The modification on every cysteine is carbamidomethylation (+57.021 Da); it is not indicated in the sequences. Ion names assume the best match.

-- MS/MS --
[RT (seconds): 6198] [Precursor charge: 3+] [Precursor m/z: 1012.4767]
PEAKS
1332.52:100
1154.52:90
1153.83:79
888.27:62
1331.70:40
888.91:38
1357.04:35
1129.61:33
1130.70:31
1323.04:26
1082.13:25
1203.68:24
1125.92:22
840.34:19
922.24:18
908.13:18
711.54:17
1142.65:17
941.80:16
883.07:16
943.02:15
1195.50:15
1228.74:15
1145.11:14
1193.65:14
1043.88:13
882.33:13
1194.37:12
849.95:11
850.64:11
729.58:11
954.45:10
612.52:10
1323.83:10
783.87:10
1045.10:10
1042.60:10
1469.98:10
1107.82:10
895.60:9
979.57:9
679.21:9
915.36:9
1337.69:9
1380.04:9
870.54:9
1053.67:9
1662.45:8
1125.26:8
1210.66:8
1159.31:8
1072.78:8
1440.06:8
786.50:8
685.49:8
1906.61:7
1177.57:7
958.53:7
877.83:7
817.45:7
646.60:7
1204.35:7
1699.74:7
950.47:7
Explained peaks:
y6 646.60
y9 941.80
y10 1042.60
y11 1129.61
y12 1228.74
y14 1357.04
y14^2+ 679.21
y15 1469.98
y17 1699.74
y17^2+ 850.64
y18^2+ 908.13
y21^2+ 1053.67
y22^2+ 1082.13
y23^2+ 1125.92
y24^2+ 1154.52
y27^3+ 888.91
y28^3+ 922.24
y29^2+ 1440.06
y30^3+ 979.57
b7 729.58
b8 786.50
b16^2+ 783.87
b25^2+ 1195.50
y12-H2O 1210.66
y24-H2O^2+ 1145.11
b19-H2O^2+ 895.60
a13 1193.65
y8 or b17^2+ 840.34
y25^2+ or b13-H2O 1203.68
b28-H2O^2+ or y27-H2O^2+ 1323.04
y27^2+ or b28^2+ 1331.70
Likeliest peptide: VGDTPCVGSGGYADN[Deamidated]DIGAVSTTGHGESILK [0.80]
Neutral mass: 3034.408 Da

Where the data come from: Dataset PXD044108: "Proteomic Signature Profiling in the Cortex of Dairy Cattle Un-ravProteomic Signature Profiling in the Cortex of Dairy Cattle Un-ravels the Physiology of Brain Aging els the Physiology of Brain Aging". Sample: Bos taurus. Experimental condition: material: brain cortex; health: healthy; treatment: aged (16-24 years). Enzyme: trypsin. The spectra come from LTQ Orbitrap, and fragmentation was by CID. Low-resolution MS/MS; allow 0.5 m/z on fragment masses.